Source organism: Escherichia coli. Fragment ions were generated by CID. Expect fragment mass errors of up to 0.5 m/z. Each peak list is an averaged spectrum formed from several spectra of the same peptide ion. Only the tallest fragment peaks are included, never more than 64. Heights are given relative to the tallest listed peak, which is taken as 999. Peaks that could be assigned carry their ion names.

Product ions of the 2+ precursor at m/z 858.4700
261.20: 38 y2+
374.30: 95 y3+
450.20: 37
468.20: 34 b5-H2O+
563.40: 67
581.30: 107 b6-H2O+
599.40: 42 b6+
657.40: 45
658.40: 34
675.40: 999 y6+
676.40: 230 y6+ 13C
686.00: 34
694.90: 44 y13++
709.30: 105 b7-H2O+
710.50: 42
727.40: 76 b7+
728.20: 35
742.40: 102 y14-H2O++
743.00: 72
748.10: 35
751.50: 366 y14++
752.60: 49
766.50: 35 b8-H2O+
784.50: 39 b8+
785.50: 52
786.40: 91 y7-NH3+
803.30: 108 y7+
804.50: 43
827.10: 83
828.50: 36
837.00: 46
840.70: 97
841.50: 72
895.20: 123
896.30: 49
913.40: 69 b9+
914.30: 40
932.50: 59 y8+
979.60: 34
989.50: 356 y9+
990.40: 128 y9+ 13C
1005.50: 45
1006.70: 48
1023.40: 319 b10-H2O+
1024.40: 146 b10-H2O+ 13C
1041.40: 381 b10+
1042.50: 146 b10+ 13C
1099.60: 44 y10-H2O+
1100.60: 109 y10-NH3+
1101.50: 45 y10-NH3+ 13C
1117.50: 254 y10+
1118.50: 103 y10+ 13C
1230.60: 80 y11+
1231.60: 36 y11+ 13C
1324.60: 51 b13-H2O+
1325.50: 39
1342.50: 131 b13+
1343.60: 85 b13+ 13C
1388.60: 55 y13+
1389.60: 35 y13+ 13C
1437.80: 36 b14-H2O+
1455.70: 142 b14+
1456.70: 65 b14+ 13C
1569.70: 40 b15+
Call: TILGTIQGEQPGFINK - 99%
PTMs: none | Formula: C77H126N20O24 | Calculated mass: 1714.9254 Da | Explained intensity: 81% | Protein's organism: Escherichia coli | Order not shown by the fragments: T1-I2, G4-T5, P11-F13